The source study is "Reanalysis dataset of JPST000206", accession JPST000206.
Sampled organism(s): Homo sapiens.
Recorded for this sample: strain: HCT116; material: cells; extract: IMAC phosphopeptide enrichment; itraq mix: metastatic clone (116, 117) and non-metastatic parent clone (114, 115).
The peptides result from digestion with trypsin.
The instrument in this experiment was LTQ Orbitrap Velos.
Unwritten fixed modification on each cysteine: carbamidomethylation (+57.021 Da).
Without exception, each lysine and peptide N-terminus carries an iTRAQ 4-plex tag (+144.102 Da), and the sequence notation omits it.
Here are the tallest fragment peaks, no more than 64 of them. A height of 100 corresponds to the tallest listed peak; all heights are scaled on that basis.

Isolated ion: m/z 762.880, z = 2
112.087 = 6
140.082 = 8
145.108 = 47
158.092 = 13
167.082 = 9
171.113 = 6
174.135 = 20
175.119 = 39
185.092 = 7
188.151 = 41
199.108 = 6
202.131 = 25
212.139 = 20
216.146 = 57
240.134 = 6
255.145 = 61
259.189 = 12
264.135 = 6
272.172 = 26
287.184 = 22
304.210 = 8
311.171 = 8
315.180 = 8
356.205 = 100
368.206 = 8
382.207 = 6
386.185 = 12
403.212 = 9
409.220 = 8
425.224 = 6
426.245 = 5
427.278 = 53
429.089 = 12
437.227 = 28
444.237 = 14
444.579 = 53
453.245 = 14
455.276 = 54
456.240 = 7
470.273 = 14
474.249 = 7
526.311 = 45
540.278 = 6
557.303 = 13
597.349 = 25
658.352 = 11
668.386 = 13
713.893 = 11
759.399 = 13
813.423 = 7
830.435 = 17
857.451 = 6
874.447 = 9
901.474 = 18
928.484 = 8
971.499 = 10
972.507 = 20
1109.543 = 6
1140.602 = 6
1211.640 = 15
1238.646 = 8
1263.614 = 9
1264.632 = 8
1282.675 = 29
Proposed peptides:
1) AAS[+79.9663]VAAATTSPTPR: very high
PTMs: phosphorylation on S3; Backbone bonds with an ion: 11 of 13; Protein: Zinc finger protein 652 (ZNF652, Q9Y2D9); Measured neutral mass: 1523.745 Da
Fragment annotation: 112.09 imm. R-NH3, 145.11 tag ion, 158.09 y1-NH3, 167.08 internal SP-H2O, 171.11 internal VA, 175.12 y1, 185.09 internal SP, 188.15 a1, 199.11 internal PT, 216.15 b1, 255.15 y2-NH3, 259.19 a2, 272.17 y2, 287.18 b2, 356.21 b3-H3PO4, 453.25 y4-NH3, 455.28 b4-H3PO4, 470.27 y4, 526.31 b5-H3PO4, 540.28 y5-NH3, 557.30 y5, 597.35 b6-H3PO4, 658.35 y6, 668.39 b7-H3PO4, 713.89 precursor-H3PO4++, 759.40 y7, 830.44 y8, 901.47 y9, 972.51 y10, 1140.60 y12-H3PO4, 1211.64 y13-H3PO4